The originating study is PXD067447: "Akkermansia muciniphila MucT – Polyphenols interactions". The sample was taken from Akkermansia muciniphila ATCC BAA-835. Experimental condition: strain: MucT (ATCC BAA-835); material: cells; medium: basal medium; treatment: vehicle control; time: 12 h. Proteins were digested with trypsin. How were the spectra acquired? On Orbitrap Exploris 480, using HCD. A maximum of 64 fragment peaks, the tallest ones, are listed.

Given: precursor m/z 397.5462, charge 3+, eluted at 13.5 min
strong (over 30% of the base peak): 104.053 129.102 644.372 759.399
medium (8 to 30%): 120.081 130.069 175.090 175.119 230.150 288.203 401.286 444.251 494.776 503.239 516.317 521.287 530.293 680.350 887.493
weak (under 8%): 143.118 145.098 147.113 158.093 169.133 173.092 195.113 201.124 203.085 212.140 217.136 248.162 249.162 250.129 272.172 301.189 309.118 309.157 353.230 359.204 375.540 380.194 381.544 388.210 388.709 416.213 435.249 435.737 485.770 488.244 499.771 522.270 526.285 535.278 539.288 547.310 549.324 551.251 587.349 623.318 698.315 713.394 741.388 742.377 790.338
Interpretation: MATKN(+0.98)GADIIR
Est. probability: 99%
Could also be: none found
Chemical formula: C49H87N15O17S
Calculated monoisotopic mass: 1189.6125 Da
Share of listed intensity explained: 65%
Cleavages seen: 10 of 10
Protein match: Large ribosomal subunit protein bL34 (rpmH, B2URJ7)
Taxon: Akkermansia muciniphila
Measured neutral mass: 1189.617 Da
Order not shown by the fragments: none
Peak labels:
* 759.399 = y7
* 104.053 = imm. M
* 644.372 = y6
* 516.317 = y4
* 530.293 = y10(2+)
* 444.251 = y8(2+)
* 401.286 = y3
* 288.203 = y2
* 175.090 = a2
* 175.119 = y1
* 230.150 = int(TK)
* 521.287 = y10-18(2+)
* 494.776 = y9(2+)
* 887.493 = y8
* 203.085 = b2
* 435.737 = y8-17(2+)
* 742.377 = y7-17
* 741.388 = y7-18
* 435.249 = y8-18(2+)
* 145.098 = int(AT-28)
* 485.770 = y9-18(2+)
* 416.213 = int(ATKN(+0.98))
* 790.338 = b8
* 587.349 = y5
* 173.092 = int(AT)
* 212.140 = int(TK-18)
* 301.189 = int(ATK)
* 158.093 = y1-17